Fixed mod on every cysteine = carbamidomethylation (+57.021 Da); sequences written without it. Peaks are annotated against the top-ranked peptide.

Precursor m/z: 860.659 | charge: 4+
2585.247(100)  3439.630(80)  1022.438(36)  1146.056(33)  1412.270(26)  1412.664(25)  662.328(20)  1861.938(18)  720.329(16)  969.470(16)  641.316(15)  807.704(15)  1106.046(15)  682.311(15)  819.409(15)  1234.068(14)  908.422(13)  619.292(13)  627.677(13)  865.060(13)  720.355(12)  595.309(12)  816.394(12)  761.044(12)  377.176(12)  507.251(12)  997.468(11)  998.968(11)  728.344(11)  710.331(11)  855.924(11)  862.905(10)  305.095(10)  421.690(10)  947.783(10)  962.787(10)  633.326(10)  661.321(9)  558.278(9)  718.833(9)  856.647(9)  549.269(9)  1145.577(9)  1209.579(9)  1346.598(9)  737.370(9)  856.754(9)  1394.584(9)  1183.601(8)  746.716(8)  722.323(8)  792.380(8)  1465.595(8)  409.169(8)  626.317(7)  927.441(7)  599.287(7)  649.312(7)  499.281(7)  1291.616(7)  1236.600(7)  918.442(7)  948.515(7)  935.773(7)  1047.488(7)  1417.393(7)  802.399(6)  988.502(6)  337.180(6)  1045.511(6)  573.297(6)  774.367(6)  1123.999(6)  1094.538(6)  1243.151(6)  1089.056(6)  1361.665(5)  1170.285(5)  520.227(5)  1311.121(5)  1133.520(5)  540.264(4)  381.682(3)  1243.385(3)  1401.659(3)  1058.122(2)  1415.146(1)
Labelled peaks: y4 520.23, y5 619.29, y6 720.36, y7 819.41, y11 1183.60, y16 1861.94, y20++ 1145.58, y21++ 1209.58, b5 540.26, b6 641.32, b7 728.34, b9 1022.44, b13 1465.60, b18++ 1047.49, b23++ 1311.12, y7-NH3 802.40, b4-H2O 409.17, b7-H2O 710.33, parent 3439.63
Top hit: HGMTLTSMYQNSNIQIHHYPN[-17.0265]GIVTVNCAR
Estimated probability: 30%
Alternative assignments: none of these - 70%
Precursor neutral mass: 3438.607 Da

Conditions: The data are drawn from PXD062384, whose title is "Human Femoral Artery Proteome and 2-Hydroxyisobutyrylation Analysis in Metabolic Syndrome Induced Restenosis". The specimen is from Homo sapiens. Peptides were produced with trypsin as the protease. For these measurements the instrument was timsTOF Pro. Peaks come from MaxQuant's processed lists, in which most multiply charged fragments are given as 1+.